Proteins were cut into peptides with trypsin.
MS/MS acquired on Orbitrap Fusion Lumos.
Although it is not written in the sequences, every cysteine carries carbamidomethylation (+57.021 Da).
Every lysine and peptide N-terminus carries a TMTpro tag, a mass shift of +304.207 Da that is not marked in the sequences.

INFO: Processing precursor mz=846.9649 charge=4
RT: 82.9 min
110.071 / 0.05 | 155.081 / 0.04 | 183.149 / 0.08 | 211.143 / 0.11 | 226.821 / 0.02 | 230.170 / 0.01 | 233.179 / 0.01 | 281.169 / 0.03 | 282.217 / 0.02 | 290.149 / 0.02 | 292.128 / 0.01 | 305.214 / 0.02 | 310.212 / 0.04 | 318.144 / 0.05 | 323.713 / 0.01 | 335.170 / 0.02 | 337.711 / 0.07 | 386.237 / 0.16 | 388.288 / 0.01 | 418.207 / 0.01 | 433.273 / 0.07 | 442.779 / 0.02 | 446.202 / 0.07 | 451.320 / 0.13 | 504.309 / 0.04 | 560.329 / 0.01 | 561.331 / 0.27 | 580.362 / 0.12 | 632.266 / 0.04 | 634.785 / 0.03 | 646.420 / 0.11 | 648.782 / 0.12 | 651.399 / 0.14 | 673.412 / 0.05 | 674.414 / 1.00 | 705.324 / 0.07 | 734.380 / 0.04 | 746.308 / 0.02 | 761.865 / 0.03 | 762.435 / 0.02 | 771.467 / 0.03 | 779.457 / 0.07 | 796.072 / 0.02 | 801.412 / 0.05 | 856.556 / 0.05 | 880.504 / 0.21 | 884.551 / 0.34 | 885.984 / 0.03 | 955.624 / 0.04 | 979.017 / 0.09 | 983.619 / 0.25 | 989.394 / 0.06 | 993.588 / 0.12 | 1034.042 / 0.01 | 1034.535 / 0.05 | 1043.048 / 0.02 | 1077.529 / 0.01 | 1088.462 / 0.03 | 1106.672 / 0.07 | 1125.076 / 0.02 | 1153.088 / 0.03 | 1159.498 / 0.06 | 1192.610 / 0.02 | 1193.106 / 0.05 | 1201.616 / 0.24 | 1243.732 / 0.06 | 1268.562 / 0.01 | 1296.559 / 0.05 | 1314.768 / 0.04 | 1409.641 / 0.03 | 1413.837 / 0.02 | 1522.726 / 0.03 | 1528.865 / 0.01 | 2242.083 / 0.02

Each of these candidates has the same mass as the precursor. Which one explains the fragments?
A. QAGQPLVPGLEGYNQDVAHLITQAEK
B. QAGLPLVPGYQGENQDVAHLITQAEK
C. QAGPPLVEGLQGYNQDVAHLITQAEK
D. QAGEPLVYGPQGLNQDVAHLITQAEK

B.

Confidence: high, 99%
Peak labels:
- 110.071: imm(H)
- 155.081: internal-PG
- 183.149: internal-LP-CO
- 211.143: internal-LP
- 292.128: internal-YQ
- 305.214: intact tag
- 310.212: internal-PLV
- 318.144: internal-PGY
- 433.273: b1
- 446.202: internal-PGYQ
- 451.320: y1
- 504.309: b2
- 561.331: b3
- 580.362: y2
- 632.266: internal-PGYQGE
- 646.420: a4
- 651.399: y3
- 674.414: b4
- 762.435: y4-NH3
- 771.467: b5
- 779.457: y4
- 801.412: y19+++
- 856.556: a6
- 880.504: y5
- 884.551: b6
- 885.984: y13++
- 955.624: a7
- 979.017: y15++
- 983.619: b7
- 993.588: y6
- 1034.042: y16-H2O++
- 1034.535: y16-NH3++
- 1043.048: y16++
- 1106.672: y7
- 1153.088: y18++
- 1192.610: y19-H2O++
- 1193.106: y19-NH3++
- 1201.616: y19++
- 1243.732: y8
- 1314.768: y9
- 1413.837: y10
- 1528.865: y11